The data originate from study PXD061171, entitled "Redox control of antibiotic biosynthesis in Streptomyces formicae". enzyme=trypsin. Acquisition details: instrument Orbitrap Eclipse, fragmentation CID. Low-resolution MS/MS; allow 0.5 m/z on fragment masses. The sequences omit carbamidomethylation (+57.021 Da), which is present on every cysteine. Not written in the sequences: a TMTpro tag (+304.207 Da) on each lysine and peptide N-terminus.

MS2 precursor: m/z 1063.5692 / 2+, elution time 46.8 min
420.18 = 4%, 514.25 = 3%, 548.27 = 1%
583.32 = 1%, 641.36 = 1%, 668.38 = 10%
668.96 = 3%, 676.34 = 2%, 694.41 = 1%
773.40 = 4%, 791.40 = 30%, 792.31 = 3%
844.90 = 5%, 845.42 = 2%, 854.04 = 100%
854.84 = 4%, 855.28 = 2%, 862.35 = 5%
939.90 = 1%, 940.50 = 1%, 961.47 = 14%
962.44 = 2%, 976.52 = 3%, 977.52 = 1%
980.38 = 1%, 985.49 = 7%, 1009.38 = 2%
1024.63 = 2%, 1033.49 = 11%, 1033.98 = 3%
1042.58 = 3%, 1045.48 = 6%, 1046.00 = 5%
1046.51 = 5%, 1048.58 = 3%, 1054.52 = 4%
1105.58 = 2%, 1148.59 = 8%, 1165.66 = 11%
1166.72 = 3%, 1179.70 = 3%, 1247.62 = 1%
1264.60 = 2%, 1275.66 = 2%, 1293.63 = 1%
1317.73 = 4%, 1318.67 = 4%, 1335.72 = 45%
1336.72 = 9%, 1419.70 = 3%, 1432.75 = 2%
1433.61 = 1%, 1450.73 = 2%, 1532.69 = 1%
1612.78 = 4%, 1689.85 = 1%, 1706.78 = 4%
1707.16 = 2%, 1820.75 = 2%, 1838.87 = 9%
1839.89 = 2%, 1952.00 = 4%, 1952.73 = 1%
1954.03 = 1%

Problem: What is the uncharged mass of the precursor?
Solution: The m/z less the proton mass (1.00728), all multiplied by 2, is 2125.124 Da.

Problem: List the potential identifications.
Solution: DGAQDAVPAGAGAARPEIR (prob. 0.99)

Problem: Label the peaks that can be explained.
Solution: y18++ at 854.04, y14+ at 1335.72, b5+ at 791.40, b7+ at 961.47, y12+ at 1165.66, y14++ at 668.38, y14+ 13C at 1336.72, b17+ at 1838.87, y12-NH3+ at 1148.59, y18-H2O++ at 844.90, b6+ at 862.35, y14-H2O+ at 1317.73, b1+ at 420.18, b15+ at 1612.78, prec-H2O++ at 1054.52, b18+ at 1952.00, b5-H2O+ at 773.40, y18+ at 1706.78, y4+ at 514.25, b18++ at 976.52, y12+ 13C at 1166.72, b5+ 13C at 792.31, b6-NH3+ at 845.42, b4+ at 676.34, b17+ 13C at 1839.89, b7+ 13C at 962.44, y15-H2O+ at 1432.75, b3+ at 548.27, y15-H2O+ 13C at 1433.61

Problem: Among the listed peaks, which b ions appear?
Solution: b1, b3, b4, b5, b6, b7, b15, b17 and b18.

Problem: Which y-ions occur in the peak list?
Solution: y4, y12, y14 and y18.

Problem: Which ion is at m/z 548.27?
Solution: The ion observed at m/z 548.27 is b3+. It represents the first 3 residues (DGA), charge 1+.

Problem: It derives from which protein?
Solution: Protein translocase subunit SecA (secA, A0A291Q9L4), residues 867 to 885.